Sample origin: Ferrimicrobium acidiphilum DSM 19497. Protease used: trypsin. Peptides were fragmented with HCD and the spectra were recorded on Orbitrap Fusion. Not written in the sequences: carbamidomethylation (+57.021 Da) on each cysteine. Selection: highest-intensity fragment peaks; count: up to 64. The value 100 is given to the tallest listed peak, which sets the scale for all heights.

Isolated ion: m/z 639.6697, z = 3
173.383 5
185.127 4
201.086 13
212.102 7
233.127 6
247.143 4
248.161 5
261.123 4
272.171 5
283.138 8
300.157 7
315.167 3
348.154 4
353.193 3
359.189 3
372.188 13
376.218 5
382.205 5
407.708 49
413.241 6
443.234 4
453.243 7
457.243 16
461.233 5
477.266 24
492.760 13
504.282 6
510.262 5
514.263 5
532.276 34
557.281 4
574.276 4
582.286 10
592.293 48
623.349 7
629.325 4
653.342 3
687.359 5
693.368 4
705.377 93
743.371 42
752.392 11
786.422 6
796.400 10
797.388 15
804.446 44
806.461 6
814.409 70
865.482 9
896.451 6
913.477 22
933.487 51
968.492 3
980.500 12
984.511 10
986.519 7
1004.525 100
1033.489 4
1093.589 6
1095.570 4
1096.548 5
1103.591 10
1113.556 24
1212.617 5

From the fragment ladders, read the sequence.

Precursor record: m/z 639.6697 | charge 3+ | neutral mass 1915.987 Da.

Starting from water plus a proton (19.018), the y series reads from the C-terminus:
y2 248.161: +229.143 = a gap that may be K + T (this step gives no order)
y3 376.218: +128.057 = Q
y4 477.266: +101.048 = T
y5 592.293: +115.027 = D
y6 705.377: +113.084 = L/I
y7 804.446: +99.069 = V
y8 933.487: +129.041 = E
y9 1004.525: +71.038 = A
y10 1103.591: +99.066 = V
From the final y ion to the whole peptide (MH+): 813.40 = an unresolved gap

b series read N-terminus first; origin at a proton (1.007):
b2 261.123: +260.116 = a gap that may be L/I + M(+15.99), or P + Y (this step gives no order)
b3 348.154: +87.031 = S
b5 532.276: +184.122 = a gap that may be A + L/I (this step gives no order)
b6 629.325: +97.049 = P
b7 743.371: +114.046 = N
b8 814.409: +71.038 = A
b9 913.477: +99.068 = V
b10 984.511: +71.034 = A
b11 1113.556: +129.045 = E
b12 1212.617: +99.061 = V

So far the sequence reads [gap 260.116]S[gap 184.122]PNAVAEVLDTQ[gap 229.143], with masses in place of the unread parts. L is written for L/I.

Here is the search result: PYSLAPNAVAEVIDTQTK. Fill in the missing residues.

260.116 Da is PY, whose residues add up to 260.116.
184.122 Da is LA, whose residues add up to 184.121.
229.143 Da is TK, whose residues add up to 229.143.
The whole peptide comes to 1915.989 Da, against 1915.987 measured.

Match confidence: 99%
Interpreted peaks:
248.161,y2
376.218,y3
477.266,y4
592.293,y5
705.377,y6
353.193,y6 2+
804.446,y7
933.487,y8
1004.525,y9
1103.591,y10
693.368,y13 2+
261.123,b2
348.154,b3
532.276,b5
629.325,b6
743.371,b7
814.409,b8
913.477,b9
984.511,b10
1113.556,b11
1212.617,b12
359.189,y3-NH3
986.519,y9-H2O
514.263,b5-H2O
796.400,b8-H2O
797.388,b8-NH3
896.451,b9-NH3
233.127,a2
504.282,a5
185.127,LA internal
201.086,AE internal
212.102,PN internal
283.138,APN internal
300.157,VAE internal
382.205,PNAV internal
413.241,AEVI internal
453.243,PNAVA internal
582.286,PNAVAE internal